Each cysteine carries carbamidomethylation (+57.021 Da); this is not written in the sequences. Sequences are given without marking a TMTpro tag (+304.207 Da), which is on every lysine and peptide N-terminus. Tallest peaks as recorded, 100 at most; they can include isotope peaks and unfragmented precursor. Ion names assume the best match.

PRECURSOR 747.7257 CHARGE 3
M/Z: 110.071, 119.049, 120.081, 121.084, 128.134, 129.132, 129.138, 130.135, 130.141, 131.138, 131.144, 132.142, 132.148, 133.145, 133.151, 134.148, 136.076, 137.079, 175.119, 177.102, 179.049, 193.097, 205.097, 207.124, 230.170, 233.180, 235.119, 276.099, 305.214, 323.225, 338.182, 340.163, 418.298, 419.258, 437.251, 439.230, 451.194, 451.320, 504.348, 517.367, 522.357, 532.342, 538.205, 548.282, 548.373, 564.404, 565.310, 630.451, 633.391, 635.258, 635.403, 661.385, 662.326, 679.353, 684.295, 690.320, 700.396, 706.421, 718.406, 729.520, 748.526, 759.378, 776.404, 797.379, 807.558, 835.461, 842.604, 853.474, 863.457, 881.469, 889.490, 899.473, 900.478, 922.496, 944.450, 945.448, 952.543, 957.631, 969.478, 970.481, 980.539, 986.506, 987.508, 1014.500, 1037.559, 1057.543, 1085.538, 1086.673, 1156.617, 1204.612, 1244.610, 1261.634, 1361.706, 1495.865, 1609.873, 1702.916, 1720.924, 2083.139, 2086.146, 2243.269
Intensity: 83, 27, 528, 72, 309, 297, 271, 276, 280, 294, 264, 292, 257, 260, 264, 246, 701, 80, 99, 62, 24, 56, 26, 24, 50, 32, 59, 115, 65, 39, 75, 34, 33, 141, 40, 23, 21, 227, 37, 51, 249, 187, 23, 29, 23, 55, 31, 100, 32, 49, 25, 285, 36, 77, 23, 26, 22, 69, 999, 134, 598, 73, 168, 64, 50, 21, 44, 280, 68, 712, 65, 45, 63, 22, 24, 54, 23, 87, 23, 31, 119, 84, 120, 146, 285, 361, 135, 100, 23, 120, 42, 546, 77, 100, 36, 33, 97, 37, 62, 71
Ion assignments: 175.119 y1 +R; 338.182 y2 +Y; 437.251 y3 +V; 565.310 y4 +Q; 679.353 y5 +N; 776.404 y6 +P; 889.490 y7 +L; 986.506 y8 +N[-17.0265]; 1057.543 y9 +A; 1204.612 y10 +F; 1261.634 y11 +G; 419.258 b1 +N; 532.342 b2 +L; 661.385 b3 +E; 718.406 b4 +G; 881.469 b5 +Y; 980.539 b6 +V; 1037.559 b7 +G; 548.282 y4-17; 662.326 y5-17; 759.378 y6-17; 969.478 y8-17; 1244.610 y11-17; 700.396 b4-18; 863.457 b5-18; 504.348 a2; 633.391 a3; 853.474 a5; 952.543 a6; 177.102 GF-28 internal; 205.097 GF internal; 340.163 PNQ internal; 439.230 PNQV internal; 120.081 imm F; 136.076 imm Y; 305.214 cleaved tag; 128.134 reporter ion; 129.132 reporter ion; 129.138 reporter ion; 130.135 reporter ion; 130.141 reporter ion; 131.138 reporter ion; 131.144 reporter ion; 132.142 reporter ion; 132.148 reporter ion; 133.145 reporter ion; 133.151 reporter ion; 134.148 reporter ion; 121.084 imm F iso1; 137.079 imm Y iso1
Plausible peptides:
1. NLEGYVGFAN[-17.0265]LPNQVYR: 75%

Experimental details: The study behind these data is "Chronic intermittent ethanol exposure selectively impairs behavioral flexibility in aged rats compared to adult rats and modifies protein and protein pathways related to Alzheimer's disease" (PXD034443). Taxonomy: Rattus norvegicus. Protease: trypsin. Note that the instrument was Q Exactive HF.